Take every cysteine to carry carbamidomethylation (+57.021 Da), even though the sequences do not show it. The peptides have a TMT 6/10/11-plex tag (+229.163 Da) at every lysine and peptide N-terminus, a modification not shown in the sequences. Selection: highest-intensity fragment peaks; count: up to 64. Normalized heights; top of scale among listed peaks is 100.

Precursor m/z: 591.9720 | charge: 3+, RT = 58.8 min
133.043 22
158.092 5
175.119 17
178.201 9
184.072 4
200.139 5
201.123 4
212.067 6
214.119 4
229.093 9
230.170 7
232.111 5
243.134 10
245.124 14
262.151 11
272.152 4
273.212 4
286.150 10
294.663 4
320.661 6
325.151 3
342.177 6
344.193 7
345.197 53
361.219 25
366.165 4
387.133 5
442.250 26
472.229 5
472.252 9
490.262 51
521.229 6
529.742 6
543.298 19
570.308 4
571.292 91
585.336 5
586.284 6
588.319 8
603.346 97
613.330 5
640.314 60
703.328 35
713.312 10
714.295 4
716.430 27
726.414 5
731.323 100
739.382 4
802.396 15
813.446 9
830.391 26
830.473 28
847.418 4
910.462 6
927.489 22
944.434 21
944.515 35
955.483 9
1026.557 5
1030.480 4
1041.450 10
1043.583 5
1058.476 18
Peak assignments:
175.119	y1
262.151	y2
361.219	y3
490.262	y4
603.346	y5
716.430	y6
830.473	y7
944.515	y8
1043.583	y9
345.197	b1
442.250	b2
571.292	b3
731.323	b4
830.391	b5
944.434	b6
1058.476	b7
158.092	y1-NH3
245.124	y2-NH3
344.193	y3-NH3
472.252	y4-H2O
585.336	y5-H2O
813.446	y7-NH3
927.489	y8-NH3
1026.557	y9-NH3
713.312	b4-H2O
1041.450	b7-NH3
543.298	a3
703.328	a4
802.396	a5
1030.480	a7
214.119	int. VN
229.093	int. NN
243.134	int. LE
342.177	int. NNL
387.133	int. PEC
133.043	imm(C(cam))
230.170	cleaved tag
Peptide call: DPECVNNLLEVSR (secure)
Mods: only the fixed ones
Molecular formula: C71[13C]4H125N20[15N]O26S
Theoretical neutral mass: 1772.8930 Da
Intensity explained: 81%
Bonds covered: 12 of 12
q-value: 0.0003
Protein: Lysosomal protective protein (Ctsa, P16675)
Residues whose order the peaks leave open: none

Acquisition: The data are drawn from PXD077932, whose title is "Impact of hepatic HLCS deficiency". Origin (species): Mus musculus. The sample: run type: fraction series; material: liver; genotype: Hlcs floxed; time: 24 h fasted; tmt mix: eGFP-injected control and iCre-injected Hlcs liver knockout; fraction: 16. Protease: trypsin. Precursors were fragmented using HCD; instrument: Orbitrap Fusion Lumos.